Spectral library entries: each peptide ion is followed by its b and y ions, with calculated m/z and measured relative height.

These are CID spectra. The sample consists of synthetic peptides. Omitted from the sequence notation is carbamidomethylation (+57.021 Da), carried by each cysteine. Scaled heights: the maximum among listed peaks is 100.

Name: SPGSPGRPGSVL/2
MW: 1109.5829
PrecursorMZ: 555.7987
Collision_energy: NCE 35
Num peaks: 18
185.092 4 b(2)
242.114 6 b(3)
329.146 26 b(4)
391.730 20 y(8)(2+)
426.198 4 b(5)
435.246 3 y(9)(2+)
440.717 2 b(10)(2+)
463.756 6 y(10)(2+)
472.277 15 y(5)
490.251 26 b(11)(2+)
512.283 19 y(11)(2+)
628.378 1 y(6)
639.321 12 b(7)
685.399 4 y(7)
782.452 100 y(8)
869.484 6 y(9)
880.427 2 b(10)
926.505 11 y(10)

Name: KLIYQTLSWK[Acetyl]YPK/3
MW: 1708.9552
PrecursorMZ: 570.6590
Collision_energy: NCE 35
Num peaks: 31
242.186 1 b(2)
244.166 13 y(2)
289.171 2 y(4)(2+)
323.700 2 b(5)(2+)
355.270 7 b(3)
374.224 9 b(6)(2+)
382.211 19 y(5)(2+)
407.229 47 y(3)
425.727 43 y(6)(2+)
430.766 30 b(7)(2+)
474.282 20 b(8)(2+)
482.269 11 y(7)(2+)
518.334 6 b(4)
532.792 5 y(8)(2+)
577.334 26 y(4)
596.822 3 y(9)(2+)
646.392 7 b(5)
652.374 44 b(10)(2+)
678.353 6 y(10)(2+)
733.906 26 b(11)(2+)
734.895 6 y(11)(2+)
747.440 30 b(6)
763.414 31 y(5)
782.432 17 b(12)(2+)
791.437 3 y(12)(2+)
850.446 100 y(6)
860.524 22 b(7)
947.556 8 b(8)
963.530 4 y(7)
1064.578 2 y(8)
1133.635 1 b(9)

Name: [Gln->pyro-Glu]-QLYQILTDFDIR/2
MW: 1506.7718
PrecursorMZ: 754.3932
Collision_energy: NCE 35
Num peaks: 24
288.203 20 y(2)
383.690 1 y(6)(2+)
388.187 7 b(3)
403.230 15 y(3)
440.232 4 y(7)(2+)
496.774 1 y(8)(2+)
516.245 31 b(4)
550.298 32 y(4)
560.803 13 y(9)(2+)
629.329 93 b(5)
642.335 17 y(10)(2+)
665.325 67 y(5)
698.877 41 y(11)(2+)
742.413 69 b(6)
766.373 100 y(6)
843.461 42 b(7)
879.457 86 y(7)
958.488 11 b(8)
992.541 22 y(8)
1105.556 16 b(9)
1120.600 2 y(9)
1220.583 7 b(10)
1283.663 1 y(10)
1333.667 32 b(11)